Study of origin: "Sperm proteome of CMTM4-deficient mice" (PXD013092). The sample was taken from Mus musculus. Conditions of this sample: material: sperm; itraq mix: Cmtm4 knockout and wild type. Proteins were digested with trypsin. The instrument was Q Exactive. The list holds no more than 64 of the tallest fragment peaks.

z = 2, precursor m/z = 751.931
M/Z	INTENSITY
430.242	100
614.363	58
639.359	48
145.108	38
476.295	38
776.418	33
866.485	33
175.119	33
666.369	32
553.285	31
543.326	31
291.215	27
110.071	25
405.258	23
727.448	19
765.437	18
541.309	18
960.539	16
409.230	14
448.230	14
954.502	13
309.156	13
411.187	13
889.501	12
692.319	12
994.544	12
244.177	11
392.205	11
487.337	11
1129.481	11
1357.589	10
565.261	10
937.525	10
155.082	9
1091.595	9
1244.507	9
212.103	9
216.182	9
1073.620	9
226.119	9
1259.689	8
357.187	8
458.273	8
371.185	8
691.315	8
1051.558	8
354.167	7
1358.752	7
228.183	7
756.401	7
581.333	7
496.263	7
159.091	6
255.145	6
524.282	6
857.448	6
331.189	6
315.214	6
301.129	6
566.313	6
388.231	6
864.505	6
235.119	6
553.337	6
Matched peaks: 291.22 y1+ +K(+144.10); 405.26 y2+ +N; 476.30 y3+ +A; 639.36 y4+ +Y; 776.42 y5+ +H; 889.50 y6+ +L; 960.54 y7+ +A; 1073.62 y8+ +I; 1259.69 y10+ +AD; 244.18 b1+ +(+144.10)-V; 315.21 b2+ +A; 430.24 b3+ +D; 543.33 b4+ +I; 614.36 b5+ +A; 727.45 b6+ +L; 864.51 b7+ +H; 388.23 y2-NH3+; 216.18 a1+; 301.13 HY internal; 110.07 immonium H; 145.11 whole tag
Putative IDs: {"(+144.10)-VADIALHYANK(+144.10)": 0.99}
Modified residues: an iTRAQ 4-plex tag on the N-terminus and an iTRAQ 4-plex tag on K11; Calculated monoisotopic mass: 1501.8496 Da; Explained intensity: 52%; Bond coverage: 10 of 10; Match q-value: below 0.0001; Measured neutral mass: 1501.847 Da